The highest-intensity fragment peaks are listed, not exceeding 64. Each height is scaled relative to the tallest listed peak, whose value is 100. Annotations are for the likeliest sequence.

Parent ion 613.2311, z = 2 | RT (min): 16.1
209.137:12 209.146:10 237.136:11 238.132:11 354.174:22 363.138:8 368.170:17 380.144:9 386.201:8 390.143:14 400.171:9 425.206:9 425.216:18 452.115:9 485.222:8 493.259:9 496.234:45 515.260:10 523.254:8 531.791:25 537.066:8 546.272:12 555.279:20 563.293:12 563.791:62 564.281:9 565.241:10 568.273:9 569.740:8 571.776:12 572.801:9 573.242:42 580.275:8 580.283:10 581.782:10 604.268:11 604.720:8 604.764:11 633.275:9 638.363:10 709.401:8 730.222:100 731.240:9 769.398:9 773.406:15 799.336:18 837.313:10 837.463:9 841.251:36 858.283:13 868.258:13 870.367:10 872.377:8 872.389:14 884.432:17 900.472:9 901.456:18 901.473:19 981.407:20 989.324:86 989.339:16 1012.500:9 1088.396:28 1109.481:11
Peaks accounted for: 390.143 (y2), 730.222 (y4), 858.283 (y5), 989.324 (y6), 1088.396 (y7), 237.136 (b2), 496.234 (b4), 841.251 (y5-NH3), 209.137 (a2), 604.720 (p-NH3++)
Best hit: HVMQPY(+79.97)Y(+79.97)K
Match confidence: 99%
Molecular formula: C50H74N12O18P2S | Source protein: DNA-dependent protein kinase catalytic subunit (PRKDC, P78527) | Taxon: Homo sapiens

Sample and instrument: Taxon: Homo sapiens. Sample details: strain: HEK293T; material: cell lysate; extract: TiO2 phosphopeptide enrichment. Protease for the digest: trypsin.